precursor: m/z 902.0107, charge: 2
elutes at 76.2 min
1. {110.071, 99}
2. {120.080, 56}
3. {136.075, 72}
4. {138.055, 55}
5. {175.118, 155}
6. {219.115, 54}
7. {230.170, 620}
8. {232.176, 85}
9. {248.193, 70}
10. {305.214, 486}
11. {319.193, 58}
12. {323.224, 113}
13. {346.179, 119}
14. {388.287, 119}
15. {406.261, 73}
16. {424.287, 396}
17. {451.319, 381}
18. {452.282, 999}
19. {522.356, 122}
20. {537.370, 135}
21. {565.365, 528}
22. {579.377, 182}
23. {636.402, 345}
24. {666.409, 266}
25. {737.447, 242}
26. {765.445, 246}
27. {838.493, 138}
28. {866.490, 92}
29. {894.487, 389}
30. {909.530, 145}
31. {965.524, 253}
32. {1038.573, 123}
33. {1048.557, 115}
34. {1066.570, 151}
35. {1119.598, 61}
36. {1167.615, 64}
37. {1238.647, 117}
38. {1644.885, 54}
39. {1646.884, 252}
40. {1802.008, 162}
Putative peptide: (tmtpro)-FIAEEATASGAK(tmtpro) [confident]
PTMs: a TMTpro tag on the N-terminus and a TMTpro tag on K12 | Formula: C68[13C]14H133N15[15N]4O25 | Mass error: -0.1 ppm | Bond coverage: 11 of 11 | Organism: Mus musculus | Observed mass: 1802.007 Da
Marked peaks: immonium F (120.08), intact tag (305.21), a1 (424.29), y1 (451.32), b1 (452.28), y2 (522.36), a2 (537.37), b2 (565.37), y3 (579.38), b3 (636.40), y4 (666.41), y5 (737.45), b4 (765.45), y6 (838.49), a5 (866.49), b5 (894.49), y7 (909.53), b6 (965.52), y8 (1038.57), b7-H2O (1048.56), b7 (1066.57), b8-H2O (1119.60), y9 (1167.62), y10 (1238.65)

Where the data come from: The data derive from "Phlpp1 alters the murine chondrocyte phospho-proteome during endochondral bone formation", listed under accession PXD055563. The sample comes from Mus musculus. The sample: material: chondrocytes; extract: total protein (unenriched); fraction: 05. Digestion of the proteins employed trypsin. Source instrument: Orbitrap Fusion Lumos.